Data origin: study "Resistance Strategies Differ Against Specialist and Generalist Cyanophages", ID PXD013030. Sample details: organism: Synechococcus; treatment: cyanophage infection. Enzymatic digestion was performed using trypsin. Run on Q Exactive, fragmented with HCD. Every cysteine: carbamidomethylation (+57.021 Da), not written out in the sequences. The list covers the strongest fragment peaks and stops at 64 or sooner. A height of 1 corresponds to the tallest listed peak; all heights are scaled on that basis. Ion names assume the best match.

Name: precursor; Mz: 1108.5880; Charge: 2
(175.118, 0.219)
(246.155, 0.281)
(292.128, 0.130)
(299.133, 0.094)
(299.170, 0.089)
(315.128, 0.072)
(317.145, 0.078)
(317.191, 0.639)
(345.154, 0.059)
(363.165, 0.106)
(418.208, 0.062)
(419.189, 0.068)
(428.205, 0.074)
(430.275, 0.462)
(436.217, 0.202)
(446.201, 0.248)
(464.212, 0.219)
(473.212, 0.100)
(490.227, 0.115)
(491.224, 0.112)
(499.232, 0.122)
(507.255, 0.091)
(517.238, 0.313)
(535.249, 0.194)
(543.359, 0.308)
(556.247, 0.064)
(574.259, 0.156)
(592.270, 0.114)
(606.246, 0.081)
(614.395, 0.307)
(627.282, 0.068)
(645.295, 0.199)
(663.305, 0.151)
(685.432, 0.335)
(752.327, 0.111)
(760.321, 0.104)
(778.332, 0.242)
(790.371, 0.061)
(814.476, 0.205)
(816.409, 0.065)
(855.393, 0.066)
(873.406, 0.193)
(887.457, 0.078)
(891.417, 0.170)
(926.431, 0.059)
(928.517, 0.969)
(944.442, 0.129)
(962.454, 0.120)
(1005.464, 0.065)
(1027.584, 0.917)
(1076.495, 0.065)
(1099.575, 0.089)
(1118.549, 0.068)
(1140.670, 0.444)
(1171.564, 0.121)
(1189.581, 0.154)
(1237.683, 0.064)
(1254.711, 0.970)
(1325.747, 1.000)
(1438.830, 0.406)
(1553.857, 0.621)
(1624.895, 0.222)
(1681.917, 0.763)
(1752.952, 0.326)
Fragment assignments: y1 = 175.12, y2 = 246.16, y3 = 317.19, y4 = 430.28, y5 = 543.36, y6 = 614.40, y7 = 685.43, y8 = 814.48, y9 = 928.52, y10 = 1027.58, y11 = 1140.67, y12 = 1254.71, y13 = 1325.75, y14 = 1438.83, y15 = 1553.86, y16 = 1624.90, y17 = 1681.92, y18 = 1752.95, b4 = 317.15, b5 = 464.21, b6 = 535.25, b7 = 592.27, b8 = 663.31, b9 = 778.33, b10 = 891.42, b11 = 962.45, b12 = 1076.50, b13 = 1189.58, y12-NH3 = 1237.68, b4-H2O = 299.13, b5-H2O = 446.20, b6-H2O = 517.24, b7-H2O = 574.26, b8-H2O = 645.30, b9-H2O = 760.32, b10-H2O = 873.41, b11-H2O = 944.44, b13-H2O = 1171.56, a5 = 436.22, a6 = 507.26, p-H2O²⁺ = 1099.58, int SGF = 292.13, int LAN = 299.17, int NEA = 315.13, int SGFA = 363.17
Candidate: ATSGFAGADLANLVNEAALLAAR
Confidence: 0.99
Formula: C96H158N28O32 | Calculated monoisotopic mass: 2215.1597 Da | Share of listed intensity explained: 90% | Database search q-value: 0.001 | Precursor neutral mass: 2215.161 Da | Termini: one end was not made by the enzyme